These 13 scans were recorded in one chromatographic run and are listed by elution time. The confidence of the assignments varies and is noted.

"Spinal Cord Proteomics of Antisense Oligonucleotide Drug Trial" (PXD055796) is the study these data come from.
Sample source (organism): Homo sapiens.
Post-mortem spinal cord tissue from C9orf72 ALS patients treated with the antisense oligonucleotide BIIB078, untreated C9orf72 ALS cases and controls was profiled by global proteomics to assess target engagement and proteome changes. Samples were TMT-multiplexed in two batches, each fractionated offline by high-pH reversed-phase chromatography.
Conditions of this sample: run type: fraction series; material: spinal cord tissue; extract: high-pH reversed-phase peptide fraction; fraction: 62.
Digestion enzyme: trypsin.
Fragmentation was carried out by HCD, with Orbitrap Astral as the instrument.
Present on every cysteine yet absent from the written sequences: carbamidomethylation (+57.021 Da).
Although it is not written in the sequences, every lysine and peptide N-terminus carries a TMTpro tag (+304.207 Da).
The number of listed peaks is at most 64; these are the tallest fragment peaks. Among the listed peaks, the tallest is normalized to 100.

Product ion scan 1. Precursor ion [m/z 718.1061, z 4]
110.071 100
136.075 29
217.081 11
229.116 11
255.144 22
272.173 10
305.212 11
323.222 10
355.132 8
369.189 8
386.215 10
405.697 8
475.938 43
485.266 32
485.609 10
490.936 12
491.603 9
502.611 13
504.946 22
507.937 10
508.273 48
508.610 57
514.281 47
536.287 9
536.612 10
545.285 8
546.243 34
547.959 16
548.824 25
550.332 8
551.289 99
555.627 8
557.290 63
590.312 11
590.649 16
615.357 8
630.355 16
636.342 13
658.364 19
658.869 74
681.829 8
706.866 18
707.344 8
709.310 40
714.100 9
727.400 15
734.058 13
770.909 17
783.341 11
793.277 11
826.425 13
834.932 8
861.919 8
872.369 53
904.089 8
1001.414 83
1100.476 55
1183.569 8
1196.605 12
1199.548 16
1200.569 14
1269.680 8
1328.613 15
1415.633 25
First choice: TKEEYGHSEVVEYYCNPR via the M+1 peak, 0.99
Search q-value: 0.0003
Protein match: Complement factor H (CFH, P08603)
Position in protein: 645-662
Matched peaks:
imm H 110.071
imm Y 136.075
internal SE 217.081
internal EV 229.116
y_2-17 255.144
y_2 272.173
tag ion 305.212
y_3-17 369.189
y_3 386.215
b_7^3 485.266
b_8^3 514.281
y_4 546.243
b_4^2 548.824
b_9^3 557.290
b_10^3 590.312
b_10^3 13C 590.649
b_5^2 630.355
b_6^2 658.869
y_5 709.310
b_7^2 727.400
b_8^2 770.909
b_9-18^2 826.425
y_6 872.369
y_7 1001.414
y_8 1100.476
y_9 1199.548
y_10 1328.613
y_11 1415.633

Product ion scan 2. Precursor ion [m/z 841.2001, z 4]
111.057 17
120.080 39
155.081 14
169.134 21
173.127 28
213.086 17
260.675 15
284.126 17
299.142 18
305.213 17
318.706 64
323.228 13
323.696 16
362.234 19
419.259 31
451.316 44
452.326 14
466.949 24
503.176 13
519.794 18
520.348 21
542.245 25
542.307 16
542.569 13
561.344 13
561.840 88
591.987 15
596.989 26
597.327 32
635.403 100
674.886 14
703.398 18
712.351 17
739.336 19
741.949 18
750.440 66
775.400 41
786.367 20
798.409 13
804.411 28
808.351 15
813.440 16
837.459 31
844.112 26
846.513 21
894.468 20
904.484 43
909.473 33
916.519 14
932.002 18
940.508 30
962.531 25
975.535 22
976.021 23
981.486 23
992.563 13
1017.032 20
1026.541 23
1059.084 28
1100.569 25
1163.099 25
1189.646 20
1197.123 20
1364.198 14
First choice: QQEKPEGAETTAATTNGSLSDPSK via the M+2 peak, 0.85
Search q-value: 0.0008
Protein match: LIM and cysteine-rich domains protein 1 (LMCD1, Q9NZU5)
Position in protein: 214-237
Matched peaks:
y_2-18^2 260.675
tag ion 305.213
y_1 451.316
b_4^2 561.840
y_3 635.403
b_6^2 674.886
b_7^2 703.398
y_5 837.459
b_11^2 904.484
b_14-18^2 1017.032

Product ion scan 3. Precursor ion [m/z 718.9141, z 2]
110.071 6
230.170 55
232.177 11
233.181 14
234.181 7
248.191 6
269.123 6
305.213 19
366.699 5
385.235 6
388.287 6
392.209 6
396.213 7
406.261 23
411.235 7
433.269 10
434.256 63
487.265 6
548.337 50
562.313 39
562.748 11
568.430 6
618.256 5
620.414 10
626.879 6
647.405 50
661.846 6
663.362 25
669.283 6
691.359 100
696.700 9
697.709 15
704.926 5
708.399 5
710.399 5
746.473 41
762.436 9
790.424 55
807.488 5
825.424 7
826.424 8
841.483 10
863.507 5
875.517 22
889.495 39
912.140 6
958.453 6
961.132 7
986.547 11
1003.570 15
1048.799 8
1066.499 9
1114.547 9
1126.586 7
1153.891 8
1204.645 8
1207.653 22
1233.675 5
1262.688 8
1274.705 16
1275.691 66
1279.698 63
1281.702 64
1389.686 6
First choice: EQEVVD(-18.01)K, 0.90
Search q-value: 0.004
Protein match: Protein S100-B (S100B, P04271)
Position in protein: 50-56
Matched peaks:
tag ion 305.213
a_1 406.261
b_1 434.256
y_2 548.337
b_2 562.313
y_3 647.405
a_3 663.362
b_3 691.359
p-17^2 710.399
y_4 746.473
a_4 762.436
b_4 790.424
y_5 875.517
b_5 889.495
y_6-17 986.547
y_6 1003.570

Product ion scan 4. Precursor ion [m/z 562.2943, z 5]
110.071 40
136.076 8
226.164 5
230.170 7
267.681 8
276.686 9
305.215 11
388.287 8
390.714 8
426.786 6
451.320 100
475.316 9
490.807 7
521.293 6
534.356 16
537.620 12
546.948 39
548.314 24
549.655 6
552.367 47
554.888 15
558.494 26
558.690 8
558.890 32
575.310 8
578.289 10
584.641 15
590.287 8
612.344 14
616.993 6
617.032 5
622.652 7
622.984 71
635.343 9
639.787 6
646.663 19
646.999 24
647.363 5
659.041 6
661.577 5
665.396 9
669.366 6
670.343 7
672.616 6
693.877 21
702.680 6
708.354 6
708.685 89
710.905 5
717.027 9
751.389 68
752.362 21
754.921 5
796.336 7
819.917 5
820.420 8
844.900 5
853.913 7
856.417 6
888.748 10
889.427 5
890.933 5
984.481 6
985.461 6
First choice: NKEDQYDHLDAADMTK via the M+1 peak, 0.99
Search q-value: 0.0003
Protein match: Heat shock 70 kDa protein 4 (HSPA4, P34932)
Position in protein: 718-733
Matched peaks:
imm H 110.071
imm Y 136.076
y_1^2 226.164
y_2-18^2 267.681
y_2^2 276.686
tag ion 305.215
y_4-18^2 390.714
y_1 451.320
b_3^2 490.807
y_2-18 534.356
b_8^3 546.948
b_4^2 548.314
y_2 552.367
p-18^5 558.494
p-17^5 558.690
p-17^5 13C 558.890
b_9^3 584.641
b_5^2 612.344
b_10^3 622.984
b_11^3 646.663
b_11^3 13C 646.999
y_3-18 665.396
b_12^3 670.343
b_6^2 693.877
b_13^3 708.685
b_7^2 751.389
b_14^3 752.362
b_8^2 819.917
b_8^2 13C 820.420
y_12^2 856.417

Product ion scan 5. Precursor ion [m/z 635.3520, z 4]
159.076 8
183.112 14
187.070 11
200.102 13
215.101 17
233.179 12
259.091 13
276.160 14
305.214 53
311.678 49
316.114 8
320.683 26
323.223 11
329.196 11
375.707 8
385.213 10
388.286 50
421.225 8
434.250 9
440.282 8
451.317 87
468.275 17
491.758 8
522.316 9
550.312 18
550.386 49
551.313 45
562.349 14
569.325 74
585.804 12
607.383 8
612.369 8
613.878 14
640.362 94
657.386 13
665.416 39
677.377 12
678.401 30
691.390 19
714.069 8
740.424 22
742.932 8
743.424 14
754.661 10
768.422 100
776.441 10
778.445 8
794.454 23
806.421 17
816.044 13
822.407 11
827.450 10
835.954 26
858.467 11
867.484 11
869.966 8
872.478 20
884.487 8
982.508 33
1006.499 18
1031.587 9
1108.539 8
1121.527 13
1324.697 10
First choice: YTAQVDAEEKEDVK via the M+1 peak, 0.99
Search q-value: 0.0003
Protein match: ATP synthase peripheral stalk subunit d, mitochondrial (ATP5PD, O75947)
Position in protein: 86-99
Matched peaks:
internal DA-28 159.076
internal DA 187.070
internal AQ 200.102
internal VD 215.101
internal EE 259.091
tag ion 305.214
internal DAE 316.114
a_1 440.282
y_1 451.317
b_1 468.275
y_2 550.386
b_2-18 551.313
internal EK 562.349
b_2 569.325
a_3 612.369
y_5^2 613.878
b_3 640.362
y_3 665.416
internal KED 677.377
y_6^2 678.401
internal EEK 691.390
a_4 740.424
y_7^2 742.932
b_4 768.422
y_4-18 776.441
y_8^2 778.445
y_4 794.454
internal EKED 806.421
y_9-17^2 827.450
y_9^2 835.954
b_5 867.484
b_10^2 872.478
b_6 982.508

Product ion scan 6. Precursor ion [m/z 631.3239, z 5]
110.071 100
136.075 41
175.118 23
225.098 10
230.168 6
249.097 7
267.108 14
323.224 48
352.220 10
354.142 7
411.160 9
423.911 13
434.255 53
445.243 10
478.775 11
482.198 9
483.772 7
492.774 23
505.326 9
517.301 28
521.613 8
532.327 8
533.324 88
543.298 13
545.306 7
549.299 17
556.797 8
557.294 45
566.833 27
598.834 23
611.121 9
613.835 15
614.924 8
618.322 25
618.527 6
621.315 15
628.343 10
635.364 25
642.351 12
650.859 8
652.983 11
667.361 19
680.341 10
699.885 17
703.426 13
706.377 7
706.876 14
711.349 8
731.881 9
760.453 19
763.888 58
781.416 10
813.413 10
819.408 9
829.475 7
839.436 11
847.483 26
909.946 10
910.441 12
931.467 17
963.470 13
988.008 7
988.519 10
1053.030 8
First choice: EVVAGSHELGQDYEHVTM(+15.99)LQERFR via the M+2 peak, 0.85
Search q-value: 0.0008
Protein match: Spectrin beta chain, non-erythrocytic 1 (SPTBN1, Q01082)
Position in protein: 1718-1741
Matched peaks:
imm H 110.071
imm Y 136.075
y_1 175.118
internal SH 225.098
internal HE-18 249.097
internal HE 267.108
internal SHE 354.142
internal GSHE 411.160
b_1 434.255
b_7-18^2 483.772
b_7^2 492.774
a_2 505.326
b_2 533.324
b_8^2 557.294
b_9^2 613.835
b_10^2 642.351
b_4 703.426
b_11^2 706.377
b_11^2 13C 706.876
b_5 760.453
b_12^2 763.888
b_6-18 829.475
b_6 847.483
b_14^2 909.946
b_14^2 13C 910.441

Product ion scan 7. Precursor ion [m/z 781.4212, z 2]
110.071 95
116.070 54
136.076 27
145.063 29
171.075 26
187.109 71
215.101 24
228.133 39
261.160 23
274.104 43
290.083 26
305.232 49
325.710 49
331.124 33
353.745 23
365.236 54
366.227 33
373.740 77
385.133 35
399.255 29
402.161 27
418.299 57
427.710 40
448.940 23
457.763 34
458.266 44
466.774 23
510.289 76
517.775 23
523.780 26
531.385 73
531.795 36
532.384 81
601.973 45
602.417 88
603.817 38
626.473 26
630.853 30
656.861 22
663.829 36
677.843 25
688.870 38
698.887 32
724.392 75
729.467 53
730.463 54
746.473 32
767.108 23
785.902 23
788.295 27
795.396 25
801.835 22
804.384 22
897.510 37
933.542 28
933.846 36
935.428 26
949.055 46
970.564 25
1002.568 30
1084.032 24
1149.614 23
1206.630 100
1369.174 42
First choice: ILAGSADSEGVAAP, 0.75
Matched peaks:
y_1 116.070
y_2 187.109
b_1 418.299
b_2 531.385
b_3 602.417
b_5 746.473

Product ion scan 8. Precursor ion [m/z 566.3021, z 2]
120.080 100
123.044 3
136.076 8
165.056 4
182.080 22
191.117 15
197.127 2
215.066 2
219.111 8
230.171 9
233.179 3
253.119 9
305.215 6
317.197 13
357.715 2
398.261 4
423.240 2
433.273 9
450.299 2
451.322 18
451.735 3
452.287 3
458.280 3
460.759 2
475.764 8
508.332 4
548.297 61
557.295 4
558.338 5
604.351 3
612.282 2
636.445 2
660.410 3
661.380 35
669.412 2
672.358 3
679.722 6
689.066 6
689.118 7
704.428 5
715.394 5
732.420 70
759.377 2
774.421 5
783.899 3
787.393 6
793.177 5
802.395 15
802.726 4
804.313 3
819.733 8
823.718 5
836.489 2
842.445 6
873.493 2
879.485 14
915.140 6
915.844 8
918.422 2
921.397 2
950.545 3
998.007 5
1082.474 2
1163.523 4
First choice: QDIAFAY, 0.98
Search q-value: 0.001
Protein match: Annexin A2 (ANXA2, P07355)
Position in protein: 69-75
Termini: one end was not made by the enzyme
Matched peaks:
imm F 120.080
imm Y 136.076
y_1 182.080
internal AF-28 191.117
internal AF 219.111
y_2 253.119
tag ion 305.215
b_1 433.273
b_2 548.297
p-18^2 557.295
b_3 661.380
a_4 704.428
b_4-17 715.394
b_4 732.420
b_5 879.485

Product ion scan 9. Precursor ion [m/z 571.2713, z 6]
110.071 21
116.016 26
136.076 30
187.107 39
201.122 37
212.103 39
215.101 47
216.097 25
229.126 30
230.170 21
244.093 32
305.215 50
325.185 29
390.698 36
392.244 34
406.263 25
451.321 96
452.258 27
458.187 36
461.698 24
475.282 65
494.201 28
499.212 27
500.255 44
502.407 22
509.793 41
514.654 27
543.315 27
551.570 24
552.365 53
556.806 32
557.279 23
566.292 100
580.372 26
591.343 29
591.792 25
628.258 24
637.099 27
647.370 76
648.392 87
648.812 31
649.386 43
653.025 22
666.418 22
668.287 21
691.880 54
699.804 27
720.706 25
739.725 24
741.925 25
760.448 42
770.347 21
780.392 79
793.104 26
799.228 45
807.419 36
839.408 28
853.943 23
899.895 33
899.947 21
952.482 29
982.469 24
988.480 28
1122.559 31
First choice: TCVDVNECDLNPNICLSGTCENTK via the M+1 peak, 0.90
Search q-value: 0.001
Protein match: Fibrillin-1 (FBN1, P35555)
Position in protein: 1277-1300
Matched peaks:
tag ion 305.215
internal LNP 325.185
b_1 406.263
y_1 451.321
internal DVNE 458.187
y_2 552.365
y_7^2 557.279
b_2 566.292
y_8-18^2 591.792
y_3-18 648.392
y_9-17^2 648.812
y_3-17 649.386
y_3 666.418
b_4 780.392
b_7 1122.559

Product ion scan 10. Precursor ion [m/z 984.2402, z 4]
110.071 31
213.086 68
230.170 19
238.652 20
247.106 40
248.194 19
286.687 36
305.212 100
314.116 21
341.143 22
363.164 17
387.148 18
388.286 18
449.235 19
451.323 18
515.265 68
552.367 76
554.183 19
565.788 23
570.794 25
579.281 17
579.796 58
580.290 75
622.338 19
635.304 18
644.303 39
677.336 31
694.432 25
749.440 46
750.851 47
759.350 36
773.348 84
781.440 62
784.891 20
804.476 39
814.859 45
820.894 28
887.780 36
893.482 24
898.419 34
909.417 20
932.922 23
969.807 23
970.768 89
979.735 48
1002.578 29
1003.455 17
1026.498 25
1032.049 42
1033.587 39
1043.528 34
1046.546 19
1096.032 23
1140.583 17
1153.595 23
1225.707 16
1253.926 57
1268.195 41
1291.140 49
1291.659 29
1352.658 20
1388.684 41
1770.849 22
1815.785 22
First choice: WMNVGHEEEELKPYTEPDPDFNDTK via the M+1 peak, 0.90
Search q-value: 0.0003
Protein match: Serine/threonine-protein kinase MARK1 (MARK1, Q9P0L2)
Position in protein: 310-334
Matched peaks:
imm H 110.071
tag ion 305.212
y_1 451.323
b_6^2 515.265
y_2 552.367
y_7^2 570.794
b_7^2 579.796
b_2 622.338
b_8-18^2 635.304
b_8^2 644.303
b_10^2 773.348
y_4 781.440
internal EELK 804.476
b_11-18^2 820.894
p-17^4 979.735
y_6-17 1026.498
y_6 1043.528
y_7 1140.583
b_16^2 1291.140
y_9 1352.658
b_18-17^2 1388.684

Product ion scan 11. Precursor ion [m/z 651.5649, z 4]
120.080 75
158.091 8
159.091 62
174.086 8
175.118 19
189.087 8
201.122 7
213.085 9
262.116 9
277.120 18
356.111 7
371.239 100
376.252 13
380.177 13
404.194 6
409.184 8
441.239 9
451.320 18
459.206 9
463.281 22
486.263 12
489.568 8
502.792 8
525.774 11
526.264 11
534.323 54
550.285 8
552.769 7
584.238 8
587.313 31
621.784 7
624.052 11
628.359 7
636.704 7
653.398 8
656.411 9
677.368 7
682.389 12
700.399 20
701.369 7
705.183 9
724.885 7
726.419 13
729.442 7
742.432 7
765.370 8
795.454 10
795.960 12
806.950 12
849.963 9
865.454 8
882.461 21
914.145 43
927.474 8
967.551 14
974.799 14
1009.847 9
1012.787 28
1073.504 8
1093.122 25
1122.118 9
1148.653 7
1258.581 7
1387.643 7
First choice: ASAFNSWFENAEEDLTDPVR via the M+1 peak, 0.99
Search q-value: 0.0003
Protein match: Spectrin alpha chain, non-erythrocytic 1 (SPTAN1, Q13813)
Position in protein: 2100-2119
Matched peaks:
imm F 120.080
y_1-17 158.091
imm W 159.091
y_1 175.118
internal DP 213.085
internal FN 262.116
y_3 371.239
b_1 376.252
internal EDLT 459.206
b_2 463.281
y_4 486.263
b_3 534.323
y_5 587.313
y_6-18 682.389
y_6 700.399
b_6 882.461
y_9 1073.504
y_11 1258.581
y_12 1387.643

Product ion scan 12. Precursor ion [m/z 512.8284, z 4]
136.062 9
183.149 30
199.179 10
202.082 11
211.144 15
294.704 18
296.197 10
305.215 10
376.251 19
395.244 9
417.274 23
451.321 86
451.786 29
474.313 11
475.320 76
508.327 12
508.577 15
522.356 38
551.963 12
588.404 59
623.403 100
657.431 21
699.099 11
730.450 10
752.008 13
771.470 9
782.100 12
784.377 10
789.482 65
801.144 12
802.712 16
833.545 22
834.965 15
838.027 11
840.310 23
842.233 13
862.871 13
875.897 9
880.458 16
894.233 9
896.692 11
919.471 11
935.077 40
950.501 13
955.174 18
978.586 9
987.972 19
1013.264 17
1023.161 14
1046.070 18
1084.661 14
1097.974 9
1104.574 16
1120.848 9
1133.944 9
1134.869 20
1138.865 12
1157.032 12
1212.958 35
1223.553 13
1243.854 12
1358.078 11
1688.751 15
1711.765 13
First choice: AVISNILSLPITAK, 0.99
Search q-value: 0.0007
Protein match: Tenascin-R (TNR, Q92752)
Position in protein: 397-410
Termini: one end was not made by the enzyme
Matched peaks:
internal LP-28 183.149
internal SN 202.082
internal LP 211.144
tag ion 305.215
b_1 376.251
y_5^2 417.274
y_1 451.321
b_2 475.320
p-18^4 508.327
p-17^4 508.577
y_2 522.356
b_3 588.404
y_3 623.403
b_4-18 657.431
b_5-18 771.470
b_5 789.482
y_5 833.545
b_8-18 1084.661

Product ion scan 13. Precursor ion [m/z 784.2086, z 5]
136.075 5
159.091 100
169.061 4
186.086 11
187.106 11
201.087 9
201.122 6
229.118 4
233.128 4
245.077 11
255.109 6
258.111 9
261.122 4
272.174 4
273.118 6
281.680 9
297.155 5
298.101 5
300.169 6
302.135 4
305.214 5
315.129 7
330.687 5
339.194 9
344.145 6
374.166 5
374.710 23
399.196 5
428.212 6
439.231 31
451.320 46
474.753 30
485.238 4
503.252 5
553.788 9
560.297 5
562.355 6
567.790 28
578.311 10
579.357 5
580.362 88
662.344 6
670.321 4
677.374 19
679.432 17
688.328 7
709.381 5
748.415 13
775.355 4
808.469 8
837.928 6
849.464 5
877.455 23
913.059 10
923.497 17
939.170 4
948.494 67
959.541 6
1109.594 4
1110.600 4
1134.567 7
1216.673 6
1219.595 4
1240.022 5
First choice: DASVAEAWLLGQEPYLSSREIGQ(+0.98)SVDEVEK via the M+2 peak, 0.50 / DASVAEAWLLGQ(+0.98)EPYLSSREIGQSVDEVEK via the M+2 peak, 0.20 / DASVAEAWLLGQEPYLSSREIGQSVDEVEK via the M+3 peak, 0.20
Either deamidation, or the instrument picked a heavier isotope.
Protein match: Spectrin beta chain, non-erythrocytic 1 (SPTBN1, Q01082)
Position in protein: 2025-2054
Matched peaks (best match):
imm Y 136.075
imm W 159.091
internal GQ 186.086
internal SV 187.106
internal AE 201.087
internal LS 201.122
internal EV 229.118
internal PY-28 233.128
internal DE 245.077
internal PY 261.122
internal WL-28 272.174
y_2-18^2 281.680
internal WL 300.169
internal SVD 302.135
tag ion 305.214
internal GQE 315.129
internal VDE 344.145
internal LGQE 428.212
y_1 451.320
internal EPYL 503.252
b_3-18 560.297
y_2-18 562.355
b_3 578.311
y_2 580.362
b_4 677.374
y_3 679.432
b_5 748.415
y_4 808.469
a_6 849.464
b_6 877.455
y_5 923.497
b_7 948.494
y_7 1109.594
y_7 13C 1110.600
b_8 1134.567